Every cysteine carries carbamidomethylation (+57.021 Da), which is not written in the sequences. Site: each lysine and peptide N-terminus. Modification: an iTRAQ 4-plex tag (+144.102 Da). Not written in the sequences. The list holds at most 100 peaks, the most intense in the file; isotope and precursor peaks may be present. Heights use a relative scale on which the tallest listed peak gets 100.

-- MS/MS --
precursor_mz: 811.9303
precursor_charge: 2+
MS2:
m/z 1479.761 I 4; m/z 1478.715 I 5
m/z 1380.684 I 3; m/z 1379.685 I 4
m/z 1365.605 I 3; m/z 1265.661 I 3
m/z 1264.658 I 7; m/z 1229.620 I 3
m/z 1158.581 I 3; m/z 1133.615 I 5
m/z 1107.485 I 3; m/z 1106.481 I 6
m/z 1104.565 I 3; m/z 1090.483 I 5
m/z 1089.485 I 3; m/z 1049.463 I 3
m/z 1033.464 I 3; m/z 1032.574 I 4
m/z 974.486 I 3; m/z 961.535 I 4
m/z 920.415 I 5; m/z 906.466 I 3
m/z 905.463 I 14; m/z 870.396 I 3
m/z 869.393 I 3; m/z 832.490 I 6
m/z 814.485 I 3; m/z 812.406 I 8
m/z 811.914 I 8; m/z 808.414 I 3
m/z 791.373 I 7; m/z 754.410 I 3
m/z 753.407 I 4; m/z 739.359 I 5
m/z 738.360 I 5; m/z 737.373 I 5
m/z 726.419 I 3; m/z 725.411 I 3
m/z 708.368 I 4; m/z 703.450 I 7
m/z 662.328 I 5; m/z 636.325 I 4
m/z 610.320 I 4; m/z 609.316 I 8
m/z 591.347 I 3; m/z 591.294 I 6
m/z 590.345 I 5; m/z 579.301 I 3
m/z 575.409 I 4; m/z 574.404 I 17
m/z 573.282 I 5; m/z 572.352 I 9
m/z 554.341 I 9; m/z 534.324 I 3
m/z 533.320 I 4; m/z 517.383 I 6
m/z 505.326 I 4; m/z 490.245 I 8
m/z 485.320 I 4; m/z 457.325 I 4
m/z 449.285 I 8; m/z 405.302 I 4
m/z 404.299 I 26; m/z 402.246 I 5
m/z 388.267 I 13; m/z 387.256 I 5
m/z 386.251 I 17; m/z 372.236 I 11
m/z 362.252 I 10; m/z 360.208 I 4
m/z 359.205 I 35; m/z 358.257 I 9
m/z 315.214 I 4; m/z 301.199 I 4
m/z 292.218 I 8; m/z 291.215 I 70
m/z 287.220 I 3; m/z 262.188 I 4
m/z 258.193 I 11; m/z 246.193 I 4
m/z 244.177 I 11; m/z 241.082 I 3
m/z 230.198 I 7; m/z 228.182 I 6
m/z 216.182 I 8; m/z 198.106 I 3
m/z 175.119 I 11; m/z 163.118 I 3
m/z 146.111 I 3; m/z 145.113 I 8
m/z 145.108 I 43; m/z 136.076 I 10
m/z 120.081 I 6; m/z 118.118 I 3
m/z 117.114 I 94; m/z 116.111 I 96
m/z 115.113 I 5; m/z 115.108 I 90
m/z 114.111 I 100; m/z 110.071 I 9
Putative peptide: VN[+0.9840]MTAEEEGLLK
Confidence in the match: confident, 99%
Next best: -
Modified residues: deamidation on N2 | Monoisotopic mass: 1621.8477 Da | Precursor error: -1.0 ppm | Intensity explained: 68% | Cleavages seen: 11 of 11 | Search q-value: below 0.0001 | Protein's organism: Mus musculus | Measured neutral mass: 1621.846 Da | Residues the ladder does not order: none
What each peak is: y_1 (291.22) | y_2 (404.30) | y_3 (517.38) | y_4 (574.40) | y_5 (703.45) | y_6 (832.49) | y_7 (961.54) | y_8 (1032.57) | y_9 (1133.62) | y_10 (1264.66) | y_11 (1379.69) | b_1 (244.18) | b_2 (359.21) | b_3 (490.25) | b_4 (591.29) | b_5 (662.33) | b_6 (791.37) | b_7 (920.42) | b_8 (1049.46) | b_9 (1106.48) | y_6-H2O (814.49) | b_4-H2O (573.28) | a_1 (216.18) | whole tag (145.11) | reporter ion (114.11) | reporter ion (115.11) | reporter ion (115.11) | reporter ion (116.11) | reporter ion (117.11) | reporter ion iso1 (118.12) | whole tag iso1 (146.11) | y_1 iso1 (292.22) | b_2 iso1 (360.21) | y_2 iso1 (405.30) | y_4 iso1 (575.41) | b_9 iso1 (1107.49) | y_10 iso1 (1265.66) | y_11 iso1 (1380.68)

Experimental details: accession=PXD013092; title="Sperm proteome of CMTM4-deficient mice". This one is from Mus musculus. Sample conditions: material: sperm; itraq mix: Cmtm4 knockout and wild type. The peptides result from digestion with trypsin. The instrument was Q Exactive.